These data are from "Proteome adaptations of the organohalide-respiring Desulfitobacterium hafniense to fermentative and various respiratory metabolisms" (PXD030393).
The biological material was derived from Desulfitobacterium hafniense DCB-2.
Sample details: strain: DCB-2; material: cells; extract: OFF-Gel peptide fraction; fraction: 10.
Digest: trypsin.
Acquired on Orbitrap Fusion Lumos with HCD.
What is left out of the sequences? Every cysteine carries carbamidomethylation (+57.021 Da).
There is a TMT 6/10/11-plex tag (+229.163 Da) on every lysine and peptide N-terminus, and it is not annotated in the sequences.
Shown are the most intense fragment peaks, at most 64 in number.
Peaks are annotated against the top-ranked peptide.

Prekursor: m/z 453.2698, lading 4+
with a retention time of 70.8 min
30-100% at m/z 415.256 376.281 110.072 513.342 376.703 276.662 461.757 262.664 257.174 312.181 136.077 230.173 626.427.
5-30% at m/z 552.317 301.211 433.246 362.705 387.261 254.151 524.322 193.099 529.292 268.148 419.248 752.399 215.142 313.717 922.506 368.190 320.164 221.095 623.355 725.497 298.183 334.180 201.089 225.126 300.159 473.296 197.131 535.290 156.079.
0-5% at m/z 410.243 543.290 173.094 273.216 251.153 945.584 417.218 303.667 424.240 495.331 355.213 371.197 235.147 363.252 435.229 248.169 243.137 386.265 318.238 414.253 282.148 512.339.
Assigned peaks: y1 = 376.281, y2 = 513.342, y2++ = 257.174, y3 = 626.427, y3++ = 313.717, y4 = 725.497, y4++ = 363.252, y6 = 945.584, y6++ = 473.296, b1 = 301.211, b2 = 415.256, b3 = 552.317, b3++ = 276.662, b4 = 623.355, b4++ = 312.181, b5 = 752.399, b5++ = 376.703, b6++ = 433.246, b7 = 922.506, b7++ = 461.757, b8++ = 543.290, y2-H2O = 495.331, b3-NH3 = 535.290, b3-NH3++ = 268.148, b4-NH3++ = 303.667, b5-NH3++ = 368.190, b6-H2O++ = 424.240, a1 = 273.216, a2 = 387.261, a3 = 524.322, int. AE-CO = 173.094, int. GY-CO = 193.099, int. AE = 201.089, int. EI-CO = 215.142, int. GY = 221.095, int. EI-H2O = 225.126, int. EI = 243.137, int. LH = 251.153, int. EIG-H2O = 282.148, int. EIG = 300.159, int. GYV = 320.164, int. IGY = 334.180, int. AEIG = 371.197, imm. H = 110.072, imm. Y = 136.077, cleaved tag = 230.173
Sequences that fit: {"ANHAEIGYVLHK": "99%"}
Modified residues: only the fixed ones
Molecular formula: C77[13C]8H134N20[15N]2O21
Precursor mass error: +10.9 ppm
Share of listed intensity explained: 87%
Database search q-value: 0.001
Organism: Desulfitobacterium hafniense
Residues whose order the peaks leave open: none